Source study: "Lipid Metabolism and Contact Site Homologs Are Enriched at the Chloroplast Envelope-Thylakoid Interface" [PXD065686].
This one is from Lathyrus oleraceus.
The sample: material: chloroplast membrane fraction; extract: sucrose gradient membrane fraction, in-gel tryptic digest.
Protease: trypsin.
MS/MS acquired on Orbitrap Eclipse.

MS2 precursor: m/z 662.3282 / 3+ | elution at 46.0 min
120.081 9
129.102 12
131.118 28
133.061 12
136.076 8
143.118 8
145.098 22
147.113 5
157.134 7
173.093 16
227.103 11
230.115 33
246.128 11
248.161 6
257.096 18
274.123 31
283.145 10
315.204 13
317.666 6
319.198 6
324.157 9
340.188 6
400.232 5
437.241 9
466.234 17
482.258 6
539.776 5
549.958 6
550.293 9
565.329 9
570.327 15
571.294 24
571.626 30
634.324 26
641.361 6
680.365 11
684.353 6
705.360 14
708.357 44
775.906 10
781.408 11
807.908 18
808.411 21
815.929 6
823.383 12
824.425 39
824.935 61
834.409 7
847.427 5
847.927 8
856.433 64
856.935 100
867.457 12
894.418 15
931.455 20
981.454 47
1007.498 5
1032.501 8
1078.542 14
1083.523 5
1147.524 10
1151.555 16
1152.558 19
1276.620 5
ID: IC[Carbamidomethyl]PPEIKDTPEAPAM[Oxidation]ATK
Probability: 0.50
Competing matches: LC[Carbamidomethyl]PPEIKDTPEAPAM[Oxidation]ATK, probability 0.50
Matched peaks, assuming the first: 129.102: y1-H2O | 147.113: y1 | 246.128: a2 | 248.161: y2 | 274.123: b2 | 317.666: y6++ | 319.198: y3 | 324.157: internal-PPE | 340.188: internal-PEI | 437.241: internal-PPEI | 466.234: y4 | 570.327: y6-CH4SO | 571.294: y16+++ | 571.626: y16+++ M+1 | 634.324: y6 | 641.361: y7-CH4SO | 680.365: internal-PPEIKD | 684.353: internal-PEIKDT | 705.360: y7 | 775.906: y15-CH4SO++ | 807.908: y15++ | 808.411: y15++ M+1 | 834.409: y8 | 847.427: y16-H2O++ | 847.927: y16-NH3++ | 856.433: y16++ | 856.935: y16++ M+1 | 867.457: y9-CH4SO | 931.455: y9 | 1032.501: y10 | 1147.524: y11